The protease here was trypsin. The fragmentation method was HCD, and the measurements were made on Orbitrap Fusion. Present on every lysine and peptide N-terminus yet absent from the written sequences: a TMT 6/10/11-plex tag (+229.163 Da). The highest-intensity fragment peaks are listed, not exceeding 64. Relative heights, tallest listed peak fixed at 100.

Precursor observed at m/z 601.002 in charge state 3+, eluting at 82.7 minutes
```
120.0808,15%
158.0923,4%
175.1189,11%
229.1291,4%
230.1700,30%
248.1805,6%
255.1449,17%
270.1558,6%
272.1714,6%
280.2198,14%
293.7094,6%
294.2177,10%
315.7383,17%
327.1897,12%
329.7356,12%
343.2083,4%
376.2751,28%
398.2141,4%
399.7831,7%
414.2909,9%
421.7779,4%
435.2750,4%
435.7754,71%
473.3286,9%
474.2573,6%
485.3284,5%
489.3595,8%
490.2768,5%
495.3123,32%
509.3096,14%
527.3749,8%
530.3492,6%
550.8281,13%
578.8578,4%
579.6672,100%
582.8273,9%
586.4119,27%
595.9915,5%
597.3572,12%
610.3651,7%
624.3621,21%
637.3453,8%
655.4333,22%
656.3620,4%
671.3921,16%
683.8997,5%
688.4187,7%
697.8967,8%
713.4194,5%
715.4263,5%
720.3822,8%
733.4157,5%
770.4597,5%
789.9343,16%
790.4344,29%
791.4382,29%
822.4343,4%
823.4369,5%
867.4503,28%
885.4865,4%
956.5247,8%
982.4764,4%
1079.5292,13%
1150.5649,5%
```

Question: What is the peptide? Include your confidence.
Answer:
1) KAPDFM(ox)FFAPR (0.99)

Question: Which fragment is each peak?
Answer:
- parent-CH4SO+++, 579.6672
- b4++, 435.7754
- whole tag, 230.1700
- y7-CH4SO+, 867.4503
- y2-NH3+, 255.1449
- F immonium, 120.0808
- b5++, 509.3096
- y9-CH4SO+, 1079.5292
- b2++, 329.7356
- y1+, 175.1189
- b1++, 294.2177
- b6++, 582.8273
- y6-CH4SO+, 720.3822
- y5+, 637.3453
- y2+, 272.1714
- y4+, 490.2768
- y10-CH4SO+, 1150.5649
- b7++, 656.3620
- y3+, 343.2083
- y8-CH4SO+, 982.4764
- y1-NH3+, 158.0923

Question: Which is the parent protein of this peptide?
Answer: Moesin/ezrin/radixin homolog 1 (Moe, P46150), residues 264 to 274; it is shared, with other genes numbering 1.

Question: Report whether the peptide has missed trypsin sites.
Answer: Yes: after K1 (1 in all).

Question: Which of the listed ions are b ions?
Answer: b1, b2, b4, b5, b6 and b7.

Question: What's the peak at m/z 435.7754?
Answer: The peak at m/z 435.7754 is the ion b4++, which here means the first 4 residues (KAPD), charge 2+.